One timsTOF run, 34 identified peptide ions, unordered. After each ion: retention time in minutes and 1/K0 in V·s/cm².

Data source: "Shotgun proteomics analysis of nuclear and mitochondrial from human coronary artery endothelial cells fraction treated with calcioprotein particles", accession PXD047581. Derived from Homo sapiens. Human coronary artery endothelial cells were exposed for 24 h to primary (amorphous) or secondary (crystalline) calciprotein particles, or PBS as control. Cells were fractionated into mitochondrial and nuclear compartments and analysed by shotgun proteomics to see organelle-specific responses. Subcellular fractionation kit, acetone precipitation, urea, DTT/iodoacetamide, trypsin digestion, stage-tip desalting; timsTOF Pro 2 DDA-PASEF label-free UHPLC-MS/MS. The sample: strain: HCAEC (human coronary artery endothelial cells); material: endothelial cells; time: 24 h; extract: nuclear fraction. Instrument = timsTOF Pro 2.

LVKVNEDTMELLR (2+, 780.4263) RT 26.5 min; 1/K0 = 1.064
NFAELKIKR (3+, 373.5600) RT 12.8 min; 1/K0 = 0.705
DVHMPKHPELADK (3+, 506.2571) RT 11.9 min; 1/K0 = 0.809
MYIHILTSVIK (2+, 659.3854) RT 36.6 min; 1/K0 = 1.002
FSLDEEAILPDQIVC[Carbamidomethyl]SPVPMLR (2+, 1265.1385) RT 51.7 min; 1/K0 = 1.306
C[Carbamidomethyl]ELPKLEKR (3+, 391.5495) RT 9.8 min; 1/K0 = 0.709
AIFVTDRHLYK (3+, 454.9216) RT 16.6 min; 1/K0 = 0.750
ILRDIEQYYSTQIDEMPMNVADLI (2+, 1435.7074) RT 52.5 min; 1/K0 = 1.391
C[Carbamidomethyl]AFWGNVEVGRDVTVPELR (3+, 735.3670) RT 41.8 min; 1/K0 = 0.973
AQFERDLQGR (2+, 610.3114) RT 10.2 min; 1/K0 = 0.910
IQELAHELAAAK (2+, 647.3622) RT 17.7 min; 1/K0 = 0.970
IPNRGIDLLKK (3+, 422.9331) RT 15.6 min; 1/K0 = 0.726
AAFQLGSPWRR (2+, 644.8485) RT 25.2 min; 1/K0 = 0.946
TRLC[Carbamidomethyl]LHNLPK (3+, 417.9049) RT 12.1 min; 1/K0 = 0.769
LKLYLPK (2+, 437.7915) RT 21.4 min; 1/K0 = 0.814
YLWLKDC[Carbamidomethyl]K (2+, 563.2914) RT 19.4 min; 1/K0 = 0.896
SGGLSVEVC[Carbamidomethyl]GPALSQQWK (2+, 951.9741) RT 36.2 min; 1/K0 = 1.112
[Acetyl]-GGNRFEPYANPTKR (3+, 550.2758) RT 13.9 min; 1/K0 = 0.834
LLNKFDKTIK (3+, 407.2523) RT 12.3 min; 1/K0 = 0.744
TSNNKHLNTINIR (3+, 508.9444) RT 9.2 min; 1/K0 = 0.851
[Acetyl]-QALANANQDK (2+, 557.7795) RT 17.2 min; 1/K0 = 0.865
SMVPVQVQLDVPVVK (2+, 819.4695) RT 44.2 min; 1/K0 = 1.064
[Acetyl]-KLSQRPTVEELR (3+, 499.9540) RT 17.7 min; 1/K0 = 0.852
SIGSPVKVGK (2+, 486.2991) RT 10.9 min; 1/K0 = 0.861
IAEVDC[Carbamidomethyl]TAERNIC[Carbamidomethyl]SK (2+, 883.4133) RT 14.0 min; 1/K0 = 1.137
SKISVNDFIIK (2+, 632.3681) RT 28.7 min; 1/K0 = 0.936
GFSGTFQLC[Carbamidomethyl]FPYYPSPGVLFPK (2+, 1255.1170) RT 52.3 min; 1/K0 = 1.302
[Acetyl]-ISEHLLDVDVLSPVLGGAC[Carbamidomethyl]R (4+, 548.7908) RT 32.0 min; 1/K0 = 0.856
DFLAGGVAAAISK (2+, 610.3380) RT 37.6 min; 1/K0 = 0.995
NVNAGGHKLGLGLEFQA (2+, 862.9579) RT 30.5 min; 1/K0 = 1.084
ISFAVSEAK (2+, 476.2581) RT 30.2 min; 1/K0 = 0.833
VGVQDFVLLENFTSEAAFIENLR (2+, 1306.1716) RT 54.3 min; 1/K0 = 1.348
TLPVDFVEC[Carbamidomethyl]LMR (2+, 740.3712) RT 51.0 min; 1/K0 = 0.995
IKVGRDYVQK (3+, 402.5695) RT 8.7 min; 1/K0 = 0.712